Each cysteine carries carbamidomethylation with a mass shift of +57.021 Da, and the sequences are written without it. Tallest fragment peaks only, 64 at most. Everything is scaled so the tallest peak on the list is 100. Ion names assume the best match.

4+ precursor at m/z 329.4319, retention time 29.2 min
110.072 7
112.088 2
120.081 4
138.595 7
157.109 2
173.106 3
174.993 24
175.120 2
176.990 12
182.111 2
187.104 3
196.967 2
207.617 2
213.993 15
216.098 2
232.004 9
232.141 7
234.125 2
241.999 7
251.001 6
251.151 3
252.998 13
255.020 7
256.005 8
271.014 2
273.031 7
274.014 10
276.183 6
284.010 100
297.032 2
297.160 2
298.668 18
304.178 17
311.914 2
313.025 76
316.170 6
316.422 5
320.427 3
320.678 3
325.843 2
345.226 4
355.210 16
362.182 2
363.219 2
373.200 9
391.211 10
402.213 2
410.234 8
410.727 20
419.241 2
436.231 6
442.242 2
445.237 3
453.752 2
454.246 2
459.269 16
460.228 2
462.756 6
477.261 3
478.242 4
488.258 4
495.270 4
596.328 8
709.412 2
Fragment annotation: y1 +R (175.120) | y2 +G (232.141) | y3 +L (345.226) | y4 +N (459.269) | y5 +H (596.328) | y5^2 (298.668) | y6 +I (709.412) | y6^2 (355.210) | y7^2 +Q (419.241) | y8^2 +S (462.756) | b2 +RF (304.178) | b3 +S (391.211) | b4 +S (478.242) | y1-H2O (157.109) | y4-NH3 (442.242) | y7-NH3^2 (410.727) | y8-H2O^2 (453.752) | y8-NH3^2 (454.246) | b3-H2O (373.200) | b3-H2O^2 (187.104) | b4-H2O (460.228) | a2 (276.183) | a3 (363.219) | H immonium (110.072) | R-NH3 immonium (112.088) | F immonium (120.081)
ID: RFSSQIHNLGR (prob. 99%)
Calculated monoisotopic mass: 1313.6953 Da
Residues the ladder does not order: R1-F2

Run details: Origin (species): Homo sapiens. Spectra were acquired by HCD fragmentation.